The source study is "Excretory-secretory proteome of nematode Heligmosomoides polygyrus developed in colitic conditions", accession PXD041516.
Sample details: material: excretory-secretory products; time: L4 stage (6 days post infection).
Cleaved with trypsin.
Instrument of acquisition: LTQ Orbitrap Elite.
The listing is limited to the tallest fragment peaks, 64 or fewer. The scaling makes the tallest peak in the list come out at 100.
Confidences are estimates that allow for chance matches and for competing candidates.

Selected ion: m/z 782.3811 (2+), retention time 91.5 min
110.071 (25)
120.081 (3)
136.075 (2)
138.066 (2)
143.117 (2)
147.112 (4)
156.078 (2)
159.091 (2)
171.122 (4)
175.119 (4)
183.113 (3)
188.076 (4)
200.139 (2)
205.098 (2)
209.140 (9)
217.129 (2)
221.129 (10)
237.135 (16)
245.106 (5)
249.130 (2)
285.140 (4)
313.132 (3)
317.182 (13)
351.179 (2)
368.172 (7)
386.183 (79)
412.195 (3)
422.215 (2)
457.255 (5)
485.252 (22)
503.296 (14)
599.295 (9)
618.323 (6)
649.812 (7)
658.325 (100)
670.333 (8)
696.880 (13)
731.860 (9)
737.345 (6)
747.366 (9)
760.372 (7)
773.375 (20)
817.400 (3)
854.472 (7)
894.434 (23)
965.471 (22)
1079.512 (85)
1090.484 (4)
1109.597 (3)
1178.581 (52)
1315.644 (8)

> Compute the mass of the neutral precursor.
The expression (m/z − 1.00728) × 2 evaluates to 1562.748 Da.

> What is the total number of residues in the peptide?
13 amino acid residues.

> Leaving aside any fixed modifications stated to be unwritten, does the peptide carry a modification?
No.

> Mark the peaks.
658.325 -> y11 2+, 1079.512 -> y9, 386.183 -> b3, 1178.581 -> y10, 110.071 -> imm. H, 894.434 -> y7, 485.252 -> b4, 965.471 -> y8, 773.375 -> p-H2O 2+, 237.135 -> int(HV), 503.296 -> y4, 221.129 -> a2, 209.140 -> int(HV-CO), 599.295 -> b5, 747.366 -> y6, 731.860 -> y12 2+, 670.333 -> b6, 1315.644 -> y11, 368.172 -> b3-H2O, 649.812 -> y11-NH3 2+, 618.323 -> y5, 457.255 -> a4, 175.119 -> y1, 120.081 -> imm. F, 817.400 -> b7, 351.179 -> int(HVN), 422.215 -> int(HVNA)

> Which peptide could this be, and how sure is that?
TFHVNAFEDLNTR (secure)

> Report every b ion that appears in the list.
b3, b4, b5, b6 and b7.